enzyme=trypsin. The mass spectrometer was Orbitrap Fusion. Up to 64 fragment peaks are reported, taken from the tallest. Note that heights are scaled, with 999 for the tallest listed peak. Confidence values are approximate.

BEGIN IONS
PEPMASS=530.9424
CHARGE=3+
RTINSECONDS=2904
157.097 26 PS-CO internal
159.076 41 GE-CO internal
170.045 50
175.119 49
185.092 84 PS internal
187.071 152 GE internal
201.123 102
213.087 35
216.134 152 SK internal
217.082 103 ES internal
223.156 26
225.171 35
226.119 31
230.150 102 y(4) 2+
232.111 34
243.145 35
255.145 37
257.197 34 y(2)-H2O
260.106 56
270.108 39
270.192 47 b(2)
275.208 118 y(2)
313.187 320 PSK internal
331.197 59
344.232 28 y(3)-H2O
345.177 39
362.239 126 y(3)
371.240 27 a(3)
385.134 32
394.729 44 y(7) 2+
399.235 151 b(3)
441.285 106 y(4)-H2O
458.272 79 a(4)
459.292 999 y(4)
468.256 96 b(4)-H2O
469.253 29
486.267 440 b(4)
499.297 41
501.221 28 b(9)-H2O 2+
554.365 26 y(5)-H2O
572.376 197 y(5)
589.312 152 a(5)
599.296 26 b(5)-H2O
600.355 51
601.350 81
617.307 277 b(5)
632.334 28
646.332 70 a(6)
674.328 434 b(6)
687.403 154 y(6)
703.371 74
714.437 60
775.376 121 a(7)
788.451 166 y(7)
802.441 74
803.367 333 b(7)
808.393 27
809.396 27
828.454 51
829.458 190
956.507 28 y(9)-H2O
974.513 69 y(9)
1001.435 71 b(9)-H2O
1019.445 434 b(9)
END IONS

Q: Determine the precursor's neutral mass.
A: Using (m/z − 1.00728) × 3, the mass is 1589.805 Da.

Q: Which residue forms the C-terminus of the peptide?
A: Lysine, K.

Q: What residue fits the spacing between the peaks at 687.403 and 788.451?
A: A residue mass of 101.048, that of threonine (T), matches the observed gap of 101.048.

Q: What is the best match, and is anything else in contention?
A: RLESMGETDIPSKK, probability 0.99

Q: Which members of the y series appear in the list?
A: y2, y3, y4, y5, y6, y7 and y9.

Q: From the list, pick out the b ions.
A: b2, b3, b4, b5, b6, b7 and b9.

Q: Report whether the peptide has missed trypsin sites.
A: No cut occurred after R1 and K13, so the count is 2.

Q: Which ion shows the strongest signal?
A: The peak at m/z 459.292 is assigned to y(4), which represents the last 4 residues (PSKK), charge 1+.